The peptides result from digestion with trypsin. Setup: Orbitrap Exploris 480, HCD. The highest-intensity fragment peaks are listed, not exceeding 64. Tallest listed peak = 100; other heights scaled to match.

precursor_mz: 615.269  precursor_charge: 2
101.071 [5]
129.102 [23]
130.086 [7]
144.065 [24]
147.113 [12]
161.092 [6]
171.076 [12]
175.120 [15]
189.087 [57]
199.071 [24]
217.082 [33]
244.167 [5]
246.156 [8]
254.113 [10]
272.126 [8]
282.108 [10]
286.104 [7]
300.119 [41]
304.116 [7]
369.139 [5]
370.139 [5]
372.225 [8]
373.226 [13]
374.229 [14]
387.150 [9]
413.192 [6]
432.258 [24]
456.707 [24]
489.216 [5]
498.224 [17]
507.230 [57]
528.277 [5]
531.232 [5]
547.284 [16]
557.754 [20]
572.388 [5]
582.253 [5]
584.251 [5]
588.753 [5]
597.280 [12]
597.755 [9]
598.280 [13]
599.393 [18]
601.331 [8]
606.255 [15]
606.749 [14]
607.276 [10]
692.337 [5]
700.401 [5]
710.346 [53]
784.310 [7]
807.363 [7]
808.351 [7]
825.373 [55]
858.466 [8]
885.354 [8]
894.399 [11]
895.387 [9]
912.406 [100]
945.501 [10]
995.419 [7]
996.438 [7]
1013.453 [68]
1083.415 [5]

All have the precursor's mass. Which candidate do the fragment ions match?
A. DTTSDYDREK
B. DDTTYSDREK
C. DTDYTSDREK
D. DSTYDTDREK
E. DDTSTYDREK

DTTSDYDREK, labeled A. Matches among the b and y ions: 13 for A, 5 for B, 8 for C, 6 for D and 6 for E.

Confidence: 0.99
Identified fragments: 912.406 (y7) | 1013.453 (y8) | 507.230 (y8^2+) | 189.087 (a2) | 825.373 (y6) | 710.346 (y5) | 300.119 (b3-H2O) | 217.082 (b2) | 456.707 (y7^2+) | 432.258 (y3) | 199.071 (b2-H2O) | 129.102 (y1-H2O) | 557.754 (y9^2+) | 498.224 (y8-H2O^2+) | 547.284 (y4) | 606.749 (precursor-NH3^2+) | 147.113 (y1) | 894.399 (y7-H2O) | 895.387 (y7-NH3) | 387.150 (b4-H2O) | 286.104 (int. TSD-H2O) | 807.363 (y6-H2O) | 130.086 (y1-NH3) | 808.351 (y6-NH3) | 304.116 (int. TSD) | 413.192 (y6^2+) | 692.337 (y5-H2O) | 1083.415 (b9)